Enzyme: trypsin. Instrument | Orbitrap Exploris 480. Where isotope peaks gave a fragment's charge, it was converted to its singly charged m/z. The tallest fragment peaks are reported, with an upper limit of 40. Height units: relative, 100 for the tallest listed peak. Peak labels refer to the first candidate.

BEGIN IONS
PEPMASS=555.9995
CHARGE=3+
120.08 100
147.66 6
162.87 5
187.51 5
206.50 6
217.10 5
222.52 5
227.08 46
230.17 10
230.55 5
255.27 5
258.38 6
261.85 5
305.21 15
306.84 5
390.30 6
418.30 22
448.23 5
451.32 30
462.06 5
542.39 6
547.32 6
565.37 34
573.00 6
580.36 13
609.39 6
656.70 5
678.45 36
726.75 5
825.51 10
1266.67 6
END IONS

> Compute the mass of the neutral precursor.
1664.977 Da, obtained as 3 × (m/z − 1.00728).

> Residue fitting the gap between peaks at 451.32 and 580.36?
Gap: 129.04 | Match: glutamate (E) | Residue mass: 129.04

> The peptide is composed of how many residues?
Length: 8 residues.

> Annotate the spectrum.
451.32 -> y1 +K[TMTpro]; 580.36 -> y2 +E; 418.30 -> b1 +[TMTpro]-L; 565.37 -> b2 +F; 678.45 -> b3 +L; 825.51 -> b4 +F; 390.30 -> a1; 120.08 -> F immonium; 305.21 -> whole tag

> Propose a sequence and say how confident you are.
[TMTpro]-LFLFNFEK[TMTpro] 99%

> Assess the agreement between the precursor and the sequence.
A theoretical m/z of 556.0002 puts the error at -1.2 ppm.